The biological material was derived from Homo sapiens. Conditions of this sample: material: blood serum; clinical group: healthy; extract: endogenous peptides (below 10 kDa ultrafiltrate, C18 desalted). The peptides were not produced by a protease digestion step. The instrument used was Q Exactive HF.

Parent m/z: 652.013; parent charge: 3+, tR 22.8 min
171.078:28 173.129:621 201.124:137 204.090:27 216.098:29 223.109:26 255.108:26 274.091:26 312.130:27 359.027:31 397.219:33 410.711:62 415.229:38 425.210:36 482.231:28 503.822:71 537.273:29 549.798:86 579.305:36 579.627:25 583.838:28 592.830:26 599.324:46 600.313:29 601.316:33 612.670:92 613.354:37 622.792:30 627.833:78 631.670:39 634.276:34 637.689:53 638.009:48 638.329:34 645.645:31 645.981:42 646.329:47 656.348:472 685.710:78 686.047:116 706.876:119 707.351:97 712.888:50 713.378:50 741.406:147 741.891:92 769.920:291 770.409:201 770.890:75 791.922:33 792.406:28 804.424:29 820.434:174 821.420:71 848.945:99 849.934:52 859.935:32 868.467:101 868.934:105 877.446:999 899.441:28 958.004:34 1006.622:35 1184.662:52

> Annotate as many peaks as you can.
613.354 = y5; 549.798 = y12^2; 599.324 = y13^2; 627.833 = y14^2; 656.348 = y15^2; 712.888 = y16^2; 741.406 = y17^2; 769.920 = y18^2; 820.434 = y19^2; 848.945 = y20^2; 877.446 = y21^2; 201.124 = b2; 868.467 = y21-H2O^2; 868.934 = y21-NH3^2; 173.129 = a2; 646.329 = precursor-NH3^3; 216.098 = internal GGT

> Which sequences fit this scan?
* TVGGTGGIGGVGGTGGVGNRAPR, 0.99

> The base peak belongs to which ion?
The m/z 877.446 peak is y21^2, meaning the last 21 residues (GGTGGIGGVGGTGGVGNRAPR), charge 2+.

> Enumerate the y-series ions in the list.
y5, y12, y13, y14, y15, y16, y17, y18, y19, y20 and y21.

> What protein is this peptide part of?
Multimerin-1 (MMRN1, Q13201), residues 158 to 180.

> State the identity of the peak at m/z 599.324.
The ion observed at m/z 599.324 is y13^2. It represents the last 13 residues (VGGTGGVGNRAPR), charge 2+.